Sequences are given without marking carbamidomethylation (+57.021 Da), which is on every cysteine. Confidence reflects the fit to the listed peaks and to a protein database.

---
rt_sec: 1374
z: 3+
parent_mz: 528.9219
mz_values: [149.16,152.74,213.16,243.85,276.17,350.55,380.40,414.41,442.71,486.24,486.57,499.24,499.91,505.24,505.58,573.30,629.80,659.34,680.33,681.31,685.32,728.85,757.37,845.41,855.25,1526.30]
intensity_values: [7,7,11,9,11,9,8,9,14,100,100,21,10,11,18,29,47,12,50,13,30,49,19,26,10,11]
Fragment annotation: y2 = 276.17; y5 = 573.30; y10^2 = 629.80; y11^2 = 680.33; y12^2 = 728.85; y12^3 = 486.24; y13^2 = 757.37; y13^3 = 505.24; y12^3 M+1 = 486.57; y13^3 M+1 = 505.58
Sequences that fit:
  AGPTNNWRDPAETR | 0.90
Modified residues: none | Chemical formula: C66H101N23O23 | Intensity explained: 68% | Cleavages seen: 6 of 13 | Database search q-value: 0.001 | Protein: Phosphoenolpyruvate carboxykinase [GTP] (pckG, A0A0D8FW99) | Location: 85-98 | Species: Ferrimicrobium acidiphilum | Termini: one end was not made by the enzyme | Stretches of unproven order: N5-D9, P10-E12, T13-R14

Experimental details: Species sampled: Ferrimicrobium acidiphilum DSM 19497. Sample conditions: strain: DSM 19497; material: cells. Digestion protease: trypsin. Recorded with HCD fragmentation (instrument: Orbitrap Fusion).